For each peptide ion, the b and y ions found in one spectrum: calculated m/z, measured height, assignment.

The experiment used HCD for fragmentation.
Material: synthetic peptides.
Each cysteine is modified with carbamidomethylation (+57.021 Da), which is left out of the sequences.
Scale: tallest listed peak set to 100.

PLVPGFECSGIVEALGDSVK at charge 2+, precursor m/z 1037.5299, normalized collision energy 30
147.113 <4> "y1"
211.144 <73> "b2"
246.181 <2> "y2"
310.213 <25> "b3"
333.213 <7> "y3"
407.265 <3> "b4"
448.240 <2> "y4"
464.287 <1> "b5"
505.262 <11> "y5"
611.355 <2> "b6"
618.346 <6> "y6"
689.383 <8> "y7"
740.398 <2> "b7"
805.890 <1> "y15++"
818.425 <10> "y8"
882.927 <100> "y17++"
917.494 <13> "y9"
932.461 <13> "y18++"
1030.578 <4> "y10"
1044.482 <1> "b10"
1087.599 <6> "y11"
1157.566 <2> "b11"
1174.631 <8> "y12"
1256.634 <1> "b12"
1334.662 <9> "y13"
1463.705 <7> "y14"
1610.773 <2> "y15"
1667.795 <3> "y16"
1764.847 <23> "y17"

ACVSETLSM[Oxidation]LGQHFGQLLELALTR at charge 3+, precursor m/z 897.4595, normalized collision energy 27
175.119 <7> "y1"
232.075 <55> "b2"
331.143 <21> "b3"
389.251 <4> "y3"
418.175 <4> "b4"
460.288 <4> "y4"
547.218 <2> "b5"
573.372 <7> "y5"
699.399 <9> "y12++"
702.414 <13> "y6"
761.350 <2> "b7"
791.939 <19> "y14++"
815.499 <12> "y7"
848.481 <13> "y15++"
881.898 <3> "b16++"
921.998 <14> "y16++"
965.514 <47> "y17++"
1022.056 <29> "y18++"
1072.580 <46> "y19++"
1113.663 <9> "y10"
1137.102 <29> "y20++"
1180.618 <100> "y21++"
1230.152 <53> "y22++"
1260.731 <8> "y11"

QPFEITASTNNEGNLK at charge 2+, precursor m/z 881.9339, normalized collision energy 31
147.113 <26> "y1"
260.197 <19> "y2"
431.261 <31> "y4"
560.304 <16> "y5"
788.390 <13> "y7"
889.437 <28> "y8"
976.469 <54> "y9"
1047.506 <46> "y10"
1148.554 <100> "y11"
1261.638 <27> "y12"

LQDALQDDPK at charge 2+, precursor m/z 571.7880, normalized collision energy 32
147.113 <21> "y1"
242.150 <44> "b2"
244.166 <100> "y2"
357.177 <17> "b3"
358.185 <3> "y6++"
359.193 <7> "y3"
428.214 <13> "b4"
474.219 <9> "y4"
515.246 <8> "y9++"
541.298 <2> "b5"
602.278 <15> "y5"
715.362 <18> "y6"
786.399 <17> "y7"
901.426 <80> "y8"
1029.485 <5> "y9"

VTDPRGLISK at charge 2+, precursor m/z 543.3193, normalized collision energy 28
147.113 <9> "y1"
201.123 <5> "b2"
234.145 <15> "y2"
316.150 <4> "b3"
347.229 <2> "y3"
370.208 <1> "b7++"
385.748 <100> "y7++"
443.261 <2> "y8++"
470.267 <1> "b9++"
493.785 <7> "y9++"
517.334 <1> "y5"
569.304 <1> "b5"
673.436 <1> "y6"
739.410 <5> "b7"
770.488 <23> "y7"
852.494 <14> "b8"
885.515 <5> "y8"
939.526 <6> "b9"
986.563 <4> "y9"

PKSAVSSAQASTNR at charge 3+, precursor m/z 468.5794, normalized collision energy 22
175.119 <3> "y1"
226.155 <5> "b2"
239.124 <4> "y4++"
242.150 <2> "b5++"
274.643 <6> "y5++"
289.162 <3> "y2"
329.182 <4> "b7++"
338.672 <21> "y6++"
364.701 <11> "b8++"
374.191 <8> "y7++"
390.210 <14> "y3"
417.707 <4> "y8++"
428.730 <44> "b9++"
461.223 <6> "y9++"
464.248 <26> "b10++"
477.242 <80> "y4"
483.293 <9> "b5"
507.764 <5> "b11++"
548.279 <100> "y5"
570.325 <4> "b6"
657.357 <10> "b7"
676.337 <39> "y6"
728.394 <24> "b8"
747.374 <4> "y7"
834.406 <3> "y8"
856.452 <8> "b9"

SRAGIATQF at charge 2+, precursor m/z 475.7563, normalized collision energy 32
166.086 <82> "y1"
244.140 <5> "b2"
278.664 <3> "b6++"
294.145 <8> "y2"
329.188 <12> "b7++"
372.199 <10> "b4"
395.193 <2> "y3"
485.283 <57> "b5"
556.320 <100> "b6"
657.368 <57> "b7"
785.426 <49> "b8"